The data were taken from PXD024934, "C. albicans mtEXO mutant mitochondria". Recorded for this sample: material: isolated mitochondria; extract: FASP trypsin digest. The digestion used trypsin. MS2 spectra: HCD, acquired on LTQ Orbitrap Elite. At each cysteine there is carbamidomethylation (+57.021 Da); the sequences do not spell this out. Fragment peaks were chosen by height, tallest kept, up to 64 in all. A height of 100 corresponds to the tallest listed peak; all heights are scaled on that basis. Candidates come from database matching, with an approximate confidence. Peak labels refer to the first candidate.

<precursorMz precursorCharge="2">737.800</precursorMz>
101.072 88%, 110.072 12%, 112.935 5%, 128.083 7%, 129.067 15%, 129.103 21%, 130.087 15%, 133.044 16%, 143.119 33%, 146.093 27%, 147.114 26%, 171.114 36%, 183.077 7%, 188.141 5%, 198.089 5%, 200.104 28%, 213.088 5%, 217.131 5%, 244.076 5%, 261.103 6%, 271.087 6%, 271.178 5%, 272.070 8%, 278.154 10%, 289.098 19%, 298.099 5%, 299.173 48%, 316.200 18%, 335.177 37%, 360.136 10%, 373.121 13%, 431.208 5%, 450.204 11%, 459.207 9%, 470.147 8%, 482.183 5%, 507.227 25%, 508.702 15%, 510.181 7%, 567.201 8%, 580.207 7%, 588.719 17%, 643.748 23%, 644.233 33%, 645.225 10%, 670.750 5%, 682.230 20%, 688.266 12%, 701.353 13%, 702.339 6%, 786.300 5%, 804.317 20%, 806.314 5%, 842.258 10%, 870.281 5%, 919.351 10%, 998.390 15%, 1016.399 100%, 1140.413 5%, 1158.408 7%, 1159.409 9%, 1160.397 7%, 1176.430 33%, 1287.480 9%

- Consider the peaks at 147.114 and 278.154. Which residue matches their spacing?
  With a residue mass of 131.040, methionine (M) matches the gap of 131.040.

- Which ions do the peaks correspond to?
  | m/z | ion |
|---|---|
| 147.114 | y1+ +K |
| 278.154 | y2+ +M |
| 335.177 | y3+ +G |
| 450.204 | y4+ +N(+0.98) |
| 507.227 | y5+ +G |
| 804.317 | y7+ +CH |
| 919.351 | y8+ +D |
| 1016.399 | y9+ +P |
| 508.702 | y9++ |
| 1176.430 | y10+ +C |
| 588.719 | y10++ |
| 688.266 | y12++ +AQ |
| 171.114 | b2+ +VA |
| 299.173 | b3+ +Q |
| 459.207 | b4+ +C |
| 129.103 | y1-H2O+ |
| 130.087 | y1-NH3+ |
| 998.390 | y9-H2O+ |
| 1159.409 | y10-NH3+ |
| 580.207 | y10-NH3++ |
| 643.748 | y11-H2O++ |
| 644.233 | y11-NH3++ |
| 143.119 | a2+ |
| 271.178 | a3+ |
| 431.208 | a4+ |
| 200.104 | internal AQ |
| 213.088 | internal PD |
| 261.103 | internal QC-CO |
| 289.098 | internal QC |
| 298.099 | internal CH |
| 360.136 | internal AQC |
| 373.121 | internal CPD |
| 470.147 | internal DCHG |
| 510.181 | internal PDCH |
| 567.201 | internal PDCHG |
| 682.230 | internal PDCHGN(+0.98) |
| 101.072 | Imm-Q |
| 110.072 | Imm-H |
| 133.044 | Imm-C(cam) |

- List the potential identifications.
  VAQCPDCHGN(+0.98)GMK, 0.99